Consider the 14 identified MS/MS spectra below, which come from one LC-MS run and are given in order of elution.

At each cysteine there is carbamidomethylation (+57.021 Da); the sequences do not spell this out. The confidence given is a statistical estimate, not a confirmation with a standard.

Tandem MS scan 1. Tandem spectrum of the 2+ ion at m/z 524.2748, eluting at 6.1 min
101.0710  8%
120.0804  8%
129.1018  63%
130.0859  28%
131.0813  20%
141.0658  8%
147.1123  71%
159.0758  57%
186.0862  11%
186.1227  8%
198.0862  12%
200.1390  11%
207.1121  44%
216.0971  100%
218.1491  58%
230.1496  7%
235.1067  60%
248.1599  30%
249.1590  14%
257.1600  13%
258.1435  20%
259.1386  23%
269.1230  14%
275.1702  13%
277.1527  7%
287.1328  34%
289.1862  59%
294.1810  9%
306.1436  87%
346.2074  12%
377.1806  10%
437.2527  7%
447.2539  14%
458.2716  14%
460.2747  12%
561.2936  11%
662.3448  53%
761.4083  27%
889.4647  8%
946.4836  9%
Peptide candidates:
1. TGGAVTNTAQK (prob. 99%)
Theoretical neutral mass: 1046.5356 Da
Intensity explained: 58%
Assigned peaks:
147.1123: y1 +K
275.1702: y2 +Q
346.2074: y3 +A
447.2539: y4 +T
561.2936: y5 +N
662.3448: y6 +T
761.4083: y7 +V
889.4647: y9 +GA
946.4836: y10 +G
159.0758: b2 +TG
216.0971: b3 +G
287.1328: b4 +A
129.1018: y1-18
130.0859: y1-17
257.1600: y2-18
258.1435: y2-17
141.0658: b2-18
198.0862: b3-18
269.1230: b4-18
131.0813: a2
259.1386: a4
186.0862: int. GGA
101.0710: imm Q

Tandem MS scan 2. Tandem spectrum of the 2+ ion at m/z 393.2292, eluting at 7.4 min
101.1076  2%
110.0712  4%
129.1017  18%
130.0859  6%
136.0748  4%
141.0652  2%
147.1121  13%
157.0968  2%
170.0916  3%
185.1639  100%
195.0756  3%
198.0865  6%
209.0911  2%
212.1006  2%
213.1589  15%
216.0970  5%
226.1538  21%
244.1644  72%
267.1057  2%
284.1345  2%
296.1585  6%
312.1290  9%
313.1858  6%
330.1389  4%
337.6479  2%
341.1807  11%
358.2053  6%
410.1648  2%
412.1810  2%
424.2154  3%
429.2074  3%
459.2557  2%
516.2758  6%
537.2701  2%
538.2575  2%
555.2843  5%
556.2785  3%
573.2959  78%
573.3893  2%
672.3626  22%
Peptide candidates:
1. IVGGTNPK (prob. 99%)
Theoretical neutral mass: 784.4443 Da
Intensity explained: 86%
Assigned peaks:
147.1121: y1 +K
244.1644: y2 +P
358.2053: y3 +N
459.2557: y4 +T
516.2758: y5 +G
573.2959: y6 +G
672.3626: y7 +V
213.1589: b2 +IV
129.1017: y1-18
130.0859: y1-17
226.1538: y2-18
341.1807: y3-17
555.2843: y6-18
185.1639: a2
157.0968: int. VG
198.0865: int. TN-18
212.1006: int. NP
216.0970: int. TN
330.1389: int. GGTN
101.1076: imm K

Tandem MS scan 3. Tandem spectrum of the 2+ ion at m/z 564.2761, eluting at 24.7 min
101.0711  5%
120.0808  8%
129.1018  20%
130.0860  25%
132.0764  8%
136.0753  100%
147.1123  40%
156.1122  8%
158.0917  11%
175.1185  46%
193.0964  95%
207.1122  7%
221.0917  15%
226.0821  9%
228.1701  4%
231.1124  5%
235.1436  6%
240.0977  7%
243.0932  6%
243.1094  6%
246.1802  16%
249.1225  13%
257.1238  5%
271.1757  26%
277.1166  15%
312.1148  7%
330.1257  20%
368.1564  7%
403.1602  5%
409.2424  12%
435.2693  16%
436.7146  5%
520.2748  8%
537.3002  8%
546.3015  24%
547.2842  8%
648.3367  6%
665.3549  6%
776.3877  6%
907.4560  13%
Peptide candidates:
1. GYNQQQYVK (prob. 99%)
Theoretical neutral mass: 1126.5407 Da
Intensity explained: 60%
Assigned peaks:
147.1123: y1 +K
246.1802: y2 +V
409.2424: y3 +Y
537.3002: y4 +Q
665.3549: y5 +Q
907.4560: y7 +NQ
221.0917: b2 +GY
129.1018: y1-18
130.0860: y1-17
228.1701: y2-18
520.2748: y4-17
648.3367: y5-17
776.3877: y6-17
193.0964: a2
243.1094: int. NQ
257.1238: int. QQ
101.0711: imm Q
136.0753: imm Y

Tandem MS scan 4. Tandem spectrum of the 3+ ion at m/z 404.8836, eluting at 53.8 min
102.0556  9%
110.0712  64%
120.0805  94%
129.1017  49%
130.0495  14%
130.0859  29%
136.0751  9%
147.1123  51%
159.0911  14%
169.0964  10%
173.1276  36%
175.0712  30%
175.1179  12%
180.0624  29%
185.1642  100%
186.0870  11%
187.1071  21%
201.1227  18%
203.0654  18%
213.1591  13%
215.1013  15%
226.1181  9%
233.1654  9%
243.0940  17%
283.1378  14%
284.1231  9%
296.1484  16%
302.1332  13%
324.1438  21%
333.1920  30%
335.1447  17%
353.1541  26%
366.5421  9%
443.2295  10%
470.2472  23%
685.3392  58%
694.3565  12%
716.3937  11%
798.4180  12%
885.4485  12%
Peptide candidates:
1. LVDSISQHWK (prob. 99%)
Theoretical neutral mass: 1211.6299 Da
Intensity explained: 72%
Assigned peaks:
147.1123: y1 +K
333.1920: y2 +W
470.2472: y3 +H
685.3392: y5 +SQ
798.4180: y6 +I
885.4485: y7 +S
443.2295: y7^2+
213.1591: b2 +LV
129.1017: y1-18
130.0859: y1-17
185.1642: a2
173.1276: int. SI-28
175.0712: int. DS-28
187.1071: int. VD-28
201.1227: int. SI
203.0654: int. DS
215.1013: int. VD
284.1231: int. VDS-18
296.1484: int. HW-28
302.1332: int. VDS
324.1438: int. HW
335.1447: int. SQH-18
353.1541: int. SQH
110.0712: imm H
159.0911: imm W

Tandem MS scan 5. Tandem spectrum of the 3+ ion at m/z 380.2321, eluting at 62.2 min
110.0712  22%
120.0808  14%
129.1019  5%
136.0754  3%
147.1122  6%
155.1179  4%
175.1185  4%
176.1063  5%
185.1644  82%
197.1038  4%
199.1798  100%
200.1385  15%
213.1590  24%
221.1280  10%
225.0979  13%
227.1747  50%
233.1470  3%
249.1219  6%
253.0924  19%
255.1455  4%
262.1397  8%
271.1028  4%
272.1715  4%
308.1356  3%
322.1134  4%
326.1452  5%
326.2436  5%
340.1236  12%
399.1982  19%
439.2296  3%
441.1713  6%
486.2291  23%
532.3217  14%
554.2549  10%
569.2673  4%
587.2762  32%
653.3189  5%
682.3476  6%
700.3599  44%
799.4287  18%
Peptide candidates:
1. ILLVLTSHDK (prob. 99%)
Theoretical neutral mass: 1137.6758 Da
Intensity explained: 83%
Assigned peaks:
147.1122: y1 +K
262.1397: y2 +D
399.1982: y3 +H
486.2291: y4 +S
587.2762: y5 +T
700.3599: y6 +L
799.4287: y7 +V
227.1747: b2 +IL
129.1019: y1-18
569.2673: y5-18
682.3476: y6-18
199.1798: a2
185.1644: int. LV-28
197.1038: int. SH-28
213.1590: int. LV
225.0979: int. SH
253.0924: int. HD
308.1356: int. TSH-18
322.1134: int. SHD-18
326.1452: int. TSH
326.2436: int. LLV
340.1236: int. SHD
439.2296: int. LTSH
441.1713: int. TSHD
110.0712: imm H

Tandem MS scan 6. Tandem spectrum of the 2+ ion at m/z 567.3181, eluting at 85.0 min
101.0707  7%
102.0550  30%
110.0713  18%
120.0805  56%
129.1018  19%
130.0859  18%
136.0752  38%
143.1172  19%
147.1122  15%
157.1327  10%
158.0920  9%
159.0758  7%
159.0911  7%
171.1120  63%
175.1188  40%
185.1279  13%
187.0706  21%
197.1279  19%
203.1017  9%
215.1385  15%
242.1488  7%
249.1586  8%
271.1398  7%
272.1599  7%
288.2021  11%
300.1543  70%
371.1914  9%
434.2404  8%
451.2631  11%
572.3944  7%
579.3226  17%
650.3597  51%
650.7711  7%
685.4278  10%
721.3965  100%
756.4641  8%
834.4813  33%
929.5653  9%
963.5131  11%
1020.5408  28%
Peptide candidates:
1. LGEIAAQYLR (prob. 99%)
Theoretical neutral mass: 1132.6241 Da
Intensity explained: 73%
Assigned peaks:
175.1188: y1 +R
288.2021: y2 +L
451.2631: y3 +Y
579.3226: y4 +Q
650.3597: y5 +A
721.3965: y6 +A
834.4813: y7 +I
963.5131: y8 +E
1020.5408: y9 +G
171.1120: b2 +LG
300.1543: b3 +E
158.0920: y1-17
434.2404: y3-17
143.1172: a2
272.1599: a3
157.1327: int. IA-28
159.0758: int. GE-28
185.1279: int. IA
187.0706: int. GE
271.1398: int. AAQ
371.1914: int. GEIA
101.0707: imm Q
102.0550: imm E
136.0752: imm Y

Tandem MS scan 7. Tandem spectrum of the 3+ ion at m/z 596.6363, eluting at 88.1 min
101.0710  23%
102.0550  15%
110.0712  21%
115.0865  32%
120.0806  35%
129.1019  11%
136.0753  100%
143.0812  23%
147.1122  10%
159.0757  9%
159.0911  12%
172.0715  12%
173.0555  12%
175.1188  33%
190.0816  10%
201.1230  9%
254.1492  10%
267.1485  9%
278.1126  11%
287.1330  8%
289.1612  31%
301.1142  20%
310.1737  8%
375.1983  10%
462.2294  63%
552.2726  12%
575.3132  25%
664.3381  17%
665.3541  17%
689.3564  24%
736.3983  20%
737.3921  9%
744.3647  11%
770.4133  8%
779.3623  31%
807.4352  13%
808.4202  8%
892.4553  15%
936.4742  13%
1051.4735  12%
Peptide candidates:
1. ATLHELAAEYNISAER (prob. 99%)
Theoretical neutral mass: 1786.8850 Da
Intensity explained: 59%
Assigned peaks:
175.1188: y1 +R
375.1983: y3 +AE
462.2294: y4 +S
575.3132: y5 +I
689.3564: y6 +N
552.2726: b5
665.3541: b6 +L
736.3983: b7 +A
807.4352: b8 +A
936.4742: b9 +E
287.1330: y2-17
115.0865: int. AA-28
143.0812: int. AA
159.0757: int. SA
201.1230: int. IS
278.1126: int. YN
102.0550: imm E
110.0712: imm H
136.0753: imm Y

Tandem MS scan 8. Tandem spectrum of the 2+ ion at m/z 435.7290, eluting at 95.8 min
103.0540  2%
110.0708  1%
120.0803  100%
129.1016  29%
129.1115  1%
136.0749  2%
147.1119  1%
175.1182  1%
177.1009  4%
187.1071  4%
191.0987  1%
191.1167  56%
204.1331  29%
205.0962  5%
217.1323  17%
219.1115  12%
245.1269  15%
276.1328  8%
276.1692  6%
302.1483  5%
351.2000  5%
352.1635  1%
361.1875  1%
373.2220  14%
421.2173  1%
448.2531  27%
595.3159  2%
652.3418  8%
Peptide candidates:
1. AFGFPFKG (prob. 99%)
Theoretical neutral mass: 869.4436 Da
Intensity explained: 88%
Assigned peaks:
204.1331: y2 +KG
351.2000: y3 +F
448.2531: y4 +P
595.3159: y5 +F
652.3418: y6 +G
219.1115: b2 +AF
276.1328: b3 +G
187.1071: y2-17
191.1167: a2
177.1009: int. FG-28
205.0962: int. FG
217.1323: int. FP-28
245.1269: int. FP
276.1692: int. FK
302.1483: int. GFP
352.1635: int. FGF
373.2220: int. PFK
120.0803: imm F

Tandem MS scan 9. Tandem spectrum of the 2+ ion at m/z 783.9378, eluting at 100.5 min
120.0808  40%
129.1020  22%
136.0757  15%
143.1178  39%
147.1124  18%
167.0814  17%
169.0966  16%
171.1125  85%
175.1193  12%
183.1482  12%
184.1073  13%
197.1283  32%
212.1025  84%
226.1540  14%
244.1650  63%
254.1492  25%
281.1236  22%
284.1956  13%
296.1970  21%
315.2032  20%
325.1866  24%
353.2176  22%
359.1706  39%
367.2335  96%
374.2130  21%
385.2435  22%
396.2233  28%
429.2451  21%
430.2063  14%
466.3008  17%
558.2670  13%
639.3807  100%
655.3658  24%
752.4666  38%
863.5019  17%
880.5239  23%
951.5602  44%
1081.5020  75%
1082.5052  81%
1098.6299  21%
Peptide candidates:
1. LGSPNFAQLPINAPK (prob. 99%)
Theoretical neutral mass: 1565.8566 Da
Intensity explained: 62%
Assigned peaks:
147.1124: y1 +K
244.1650: y2 +P
315.2032: y3 +A
429.2451: y4 +N
639.3807: y6 +PI
752.4666: y7 +L
880.5239: y8 +Q
951.5602: y9 +A
1098.6299: y10 +F
655.3658: y12^2+ +PN
171.1125: b2 +LG
129.1020: y1-18
226.1540: y2-18
863.5019: y8-17
143.1178: a2
169.0966: int. AP
184.1073: int. PN-28
212.1025: int. PN
325.1866: int. PIN
359.1706: int. PNF
396.2233: int. PINA
430.2063: int. PNFA
558.2670: int. PNFAQ
120.0808: imm F

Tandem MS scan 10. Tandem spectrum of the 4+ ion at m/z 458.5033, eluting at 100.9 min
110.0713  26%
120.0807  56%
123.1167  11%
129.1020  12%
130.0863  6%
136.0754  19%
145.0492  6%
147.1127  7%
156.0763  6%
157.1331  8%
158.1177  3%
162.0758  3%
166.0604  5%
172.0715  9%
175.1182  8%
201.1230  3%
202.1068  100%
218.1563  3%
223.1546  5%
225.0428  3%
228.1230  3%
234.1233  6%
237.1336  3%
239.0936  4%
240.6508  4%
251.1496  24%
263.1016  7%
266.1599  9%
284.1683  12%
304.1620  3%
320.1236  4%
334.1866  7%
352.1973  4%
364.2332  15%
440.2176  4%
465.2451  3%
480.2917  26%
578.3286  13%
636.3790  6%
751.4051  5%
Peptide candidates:
1. LHLVDLNGAFDGVPVHK (prob. 99%)
Theoretical neutral mass: 1829.9788 Da
Intensity explained: 56%
Assigned peaks:
147.1127: y1 +K
284.1683: y2 +H
480.2917: y4 +PV
240.6508: y4^2+
636.3790: y6 +GV
751.4051: y7 +D
251.1496: b2 +LH
364.2332: b3 +L
578.3286: b5 +VD
129.1020: y1-18
130.0863: y1-17
266.1599: y2-18
223.1546: a2
172.0715: int. NG
237.1336: int. VH
263.1016: int. FD
320.1236: int. FDG
334.1866: int. PVH
465.2451: int. HLVD
110.0713: imm H
120.0807: imm F

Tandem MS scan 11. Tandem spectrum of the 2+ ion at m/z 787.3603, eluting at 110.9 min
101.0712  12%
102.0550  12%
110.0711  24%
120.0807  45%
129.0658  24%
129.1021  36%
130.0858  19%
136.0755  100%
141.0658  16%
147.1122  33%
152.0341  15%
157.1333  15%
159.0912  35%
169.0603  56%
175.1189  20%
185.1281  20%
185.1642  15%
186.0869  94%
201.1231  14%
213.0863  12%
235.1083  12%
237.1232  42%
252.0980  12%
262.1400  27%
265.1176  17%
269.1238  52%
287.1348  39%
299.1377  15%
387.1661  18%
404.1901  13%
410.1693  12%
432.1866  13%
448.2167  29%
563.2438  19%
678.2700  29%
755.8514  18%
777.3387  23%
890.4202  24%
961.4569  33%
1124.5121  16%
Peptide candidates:
1. GQTYYALVDDWDK (prob. 99%)
Theoretical neutral mass: 1572.7096 Da
Intensity explained: 74%
Assigned peaks:
147.1122: y1 +K
262.1400: y2 +D
448.2167: y3 +W
563.2438: y4 +D
678.2700: y5 +D
777.3387: y6 +V
890.4202: y7 +L
961.4569: y8 +A
1124.5121: y9 +Y
186.0869: b2 +GQ
287.1348: b3 +T
129.1021: y1-18
130.0858: y1-17
169.0603: b2-17
269.1238: b3-18
432.1866: b4-18
157.1333: int. AL-28
185.1281: int. AL
235.1083: int. YA
237.1232: int. TY-28
265.1176: int. TY
101.0712: imm Q
136.0755: imm Y
159.0912: imm W

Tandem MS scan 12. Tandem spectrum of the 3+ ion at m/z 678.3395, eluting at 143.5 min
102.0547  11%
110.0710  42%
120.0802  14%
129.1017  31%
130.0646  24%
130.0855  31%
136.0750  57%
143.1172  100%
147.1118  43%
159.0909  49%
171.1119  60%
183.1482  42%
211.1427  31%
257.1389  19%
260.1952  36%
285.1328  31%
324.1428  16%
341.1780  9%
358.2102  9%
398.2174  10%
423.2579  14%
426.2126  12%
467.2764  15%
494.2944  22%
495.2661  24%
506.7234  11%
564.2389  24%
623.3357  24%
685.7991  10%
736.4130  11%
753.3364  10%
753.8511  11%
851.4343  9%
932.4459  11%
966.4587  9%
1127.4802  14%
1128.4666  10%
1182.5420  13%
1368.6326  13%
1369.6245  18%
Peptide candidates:
1. VAPLFHWSEDDLEAYLK (prob. 99%)
Theoretical neutral mass: 2031.9942 Da
Intensity explained: 84%
Assigned peaks:
147.1118: y1 +K
260.1952: y2 +L
423.2579: y3 +Y
494.2944: y4 +A
623.3357: y5 +E
736.4130: y6 +L
851.4343: y7 +D
966.4587: y8 +D
1368.6326: y11 +WSE
753.3364: y12^2+ +H
171.1119: b2 +VA
1182.5420: b10
129.1017: y1-18
130.0855: y1-17
143.1172: a2
183.1482: int. PL-28
211.1427: int. PL
257.1389: int. FH-28
285.1328: int. FH
324.1428: int. HW
358.2102: int. PLF
398.2174: int. LFH
495.2661: int. PLFH
102.0547: imm E
110.0710: imm H
120.0802: imm F
136.0750: imm Y
159.0909: imm W
1369.6245: y11 M+1

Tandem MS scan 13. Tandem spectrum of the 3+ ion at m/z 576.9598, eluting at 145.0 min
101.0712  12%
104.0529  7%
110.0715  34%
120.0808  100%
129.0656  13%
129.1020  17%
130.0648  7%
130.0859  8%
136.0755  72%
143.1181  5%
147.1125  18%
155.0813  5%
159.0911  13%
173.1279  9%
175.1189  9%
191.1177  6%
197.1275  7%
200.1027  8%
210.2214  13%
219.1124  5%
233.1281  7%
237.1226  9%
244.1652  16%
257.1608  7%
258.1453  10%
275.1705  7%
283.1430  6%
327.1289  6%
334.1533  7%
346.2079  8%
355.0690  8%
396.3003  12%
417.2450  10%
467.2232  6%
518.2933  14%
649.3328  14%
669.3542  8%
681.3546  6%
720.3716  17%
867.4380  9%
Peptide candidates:
1. AGADGILTYFAMTAAQK (prob. 99%)
Theoretical neutral mass: 1727.8553 Da
Intensity explained: 67%
Assigned peaks:
147.1125: y1 +K
275.1705: y2 +Q
346.2079: y3 +A
417.2450: y4 +A
518.2933: y5 +T
649.3328: y6 +M
720.3716: y7 +A
867.4380: y8 +F
129.0656: b2 +AG
200.1027: b3 +A
129.1020: y1-18
130.0859: y1-17
257.1608: y2-18
258.1453: y2-17
467.2232: b6-18
681.3546: b8-18
101.0712: a2
191.1177: int. FA-28
219.1124: int. FA
104.0529: imm M
120.0808: imm F
136.0755: imm Y

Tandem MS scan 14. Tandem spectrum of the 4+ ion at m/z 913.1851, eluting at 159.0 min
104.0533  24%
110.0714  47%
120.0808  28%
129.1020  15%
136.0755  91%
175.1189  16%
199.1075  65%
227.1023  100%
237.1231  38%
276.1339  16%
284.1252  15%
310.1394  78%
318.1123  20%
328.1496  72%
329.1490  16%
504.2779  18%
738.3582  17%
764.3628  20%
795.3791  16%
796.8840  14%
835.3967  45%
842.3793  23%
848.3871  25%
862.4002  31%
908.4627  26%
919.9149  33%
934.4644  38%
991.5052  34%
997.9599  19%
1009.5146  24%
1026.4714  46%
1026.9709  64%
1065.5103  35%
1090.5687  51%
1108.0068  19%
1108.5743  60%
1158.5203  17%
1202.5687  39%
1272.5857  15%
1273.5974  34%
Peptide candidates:
1. MGELGLHGITVPETYGGVDMGYVAHMVAMEEISR (prob. 99%)
Theoretical neutral mass: 3648.7085 Da
Intensity explained: 86%
Assigned peaks:
175.1189: y1 +R
504.2779: y4 +EIS
764.3628: y6 +ME
835.3967: y7 +A
934.4644: y8 +V
1065.5103: y9 +M
1202.5687: y10 +H
1273.5974: y11 +A
796.8840: y14^2+ +GYV
862.4002: y15^2+ +M
919.9149: y16^2+ +D
997.9599: y18^2+ +GV
1026.4714: y19^2+ +G
1108.0068: y20^2+ +Y
1158.5203: y21^2+ +T
318.1123: b3 +MGE
738.3582: b7
795.3791: b8 +G
908.4627: b9 +I
1009.5146: b10 +T
1108.5743: b11 +V
991.5052: b10-18
1090.5687: b11-18
199.1075: int. PE-28
227.1023: int. PE
310.1394: int. PET-18
328.1496: int. PET
104.0533: imm M
110.0714: imm H
136.0755: imm Y
1026.9709: y19^2+ M+1

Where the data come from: Digestion was done with trypsin. Fragmentation was carried out by HCD, with Q Exactive as the instrument.